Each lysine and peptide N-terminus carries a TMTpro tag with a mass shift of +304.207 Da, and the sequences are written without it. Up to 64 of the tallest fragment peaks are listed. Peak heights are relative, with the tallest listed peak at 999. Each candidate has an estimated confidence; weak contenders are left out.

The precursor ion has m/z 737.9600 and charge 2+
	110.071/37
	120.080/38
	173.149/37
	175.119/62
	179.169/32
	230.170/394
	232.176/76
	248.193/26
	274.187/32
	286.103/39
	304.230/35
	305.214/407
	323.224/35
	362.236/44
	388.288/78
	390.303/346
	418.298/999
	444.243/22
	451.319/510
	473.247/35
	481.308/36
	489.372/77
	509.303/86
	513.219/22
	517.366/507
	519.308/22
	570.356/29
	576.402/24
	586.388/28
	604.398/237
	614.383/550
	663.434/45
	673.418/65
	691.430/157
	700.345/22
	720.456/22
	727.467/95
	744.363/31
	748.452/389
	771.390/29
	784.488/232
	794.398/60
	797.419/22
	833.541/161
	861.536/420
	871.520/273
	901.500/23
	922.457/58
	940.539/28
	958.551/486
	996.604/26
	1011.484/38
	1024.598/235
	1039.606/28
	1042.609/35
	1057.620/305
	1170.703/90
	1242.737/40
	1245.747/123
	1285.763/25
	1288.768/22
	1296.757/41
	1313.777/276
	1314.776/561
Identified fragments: tag ion = 305.214, a1+ = 390.303, b1+ = 418.298, y1+ = 451.319, a2+ = 489.372, b2+ = 517.366, a3+ = 576.402, b3-H2O+ = 586.388, b3+ = 604.398, y2+ = 614.383, a4+ = 663.434, b4-H2O+ = 673.418, b4+ = 691.430, a5+ = 720.456, y3+ = 727.467, b5+ = 748.452, y4+ = 784.488, a6+ = 833.541, b6+ = 861.536, y5+ = 871.520, y6-H2O+ = 940.539, y6+ = 958.551, a7+ = 996.604, b7+ = 1024.598, y7-H2O+ = 1039.606, y7+ = 1057.620
Assignment: LVSSGIYK, probability 99%
Molecular formula: C56[13C]14H117N11[15N]4O18; Calculated monoisotopic mass: 1473.9052 Da; Intensity explained: 71%; Backbone bonds with an ion: 7 of 7; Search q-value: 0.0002; Measured neutral mass: 1473.905 Da

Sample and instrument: The specimen is from Mus musculus. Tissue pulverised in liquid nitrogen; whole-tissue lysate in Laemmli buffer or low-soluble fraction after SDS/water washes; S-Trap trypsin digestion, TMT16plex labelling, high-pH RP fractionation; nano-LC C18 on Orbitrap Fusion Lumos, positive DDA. Recorded for this sample: strain: C57BL/6J; genotype: wild type; mixed in run: ages 6, 15, 24 and 30 months. Digestion enzyme: trypsin. Instrument = Orbitrap Fusion Lumos.